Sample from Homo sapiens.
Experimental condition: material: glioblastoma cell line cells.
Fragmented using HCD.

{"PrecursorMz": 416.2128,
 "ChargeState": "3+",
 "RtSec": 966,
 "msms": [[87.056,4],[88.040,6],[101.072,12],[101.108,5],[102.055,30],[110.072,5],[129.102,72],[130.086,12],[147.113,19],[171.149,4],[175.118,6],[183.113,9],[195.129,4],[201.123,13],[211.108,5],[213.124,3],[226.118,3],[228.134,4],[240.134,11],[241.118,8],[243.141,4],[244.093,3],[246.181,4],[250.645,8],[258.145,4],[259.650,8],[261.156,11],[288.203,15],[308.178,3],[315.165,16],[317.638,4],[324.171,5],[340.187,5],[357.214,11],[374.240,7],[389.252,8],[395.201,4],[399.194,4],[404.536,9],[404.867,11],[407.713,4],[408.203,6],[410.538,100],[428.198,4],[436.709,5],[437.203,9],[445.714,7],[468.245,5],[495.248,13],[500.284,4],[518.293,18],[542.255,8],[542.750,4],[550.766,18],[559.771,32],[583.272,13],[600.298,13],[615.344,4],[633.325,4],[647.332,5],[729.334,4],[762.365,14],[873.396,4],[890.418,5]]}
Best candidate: KEVQDEEKNK (99%)
Mass error: -2.8 ppm | Explained intensity: 80% | Bond coverage: 9 of 9 | Protein: NAD(P)H dehydrogenase [quinone] 1 (NQO1, P15559) | Location: 241-250 | Order not fixed by the main ion series: none
Interpreted peaks:
87.056  imm. N
88.040  imm. D
101.072  imm. Q
101.108  a1
102.055  imm. E
129.102  y1-H2O
130.086  y1-NH3
147.113  y1
195.129  y3++
228.134  int. VQ
240.134  b2-H2O
241.118  b2-NH3
243.141  b4++
244.093  int. QD
250.645  y4-H2O++
258.145  b2
259.650  y4++
261.156  y2
315.165  y5-H2O++
324.171  y5++
340.187  b3-NH3
357.214  b3
389.252  y3
410.538  prec-NH3+++
436.709  y7-H2O++
437.203  y7-NH3++
445.714  y7++
468.245  b4-NH3
495.248  y8++
500.284  y4-H2O
518.293  y4
542.255  b9-NH3++
550.766  b9++
559.771  y9++
583.272  b5-NH3
600.298  b5
647.332  y5
729.334  b6
762.365  y6
873.396  y7-NH3
890.418  y7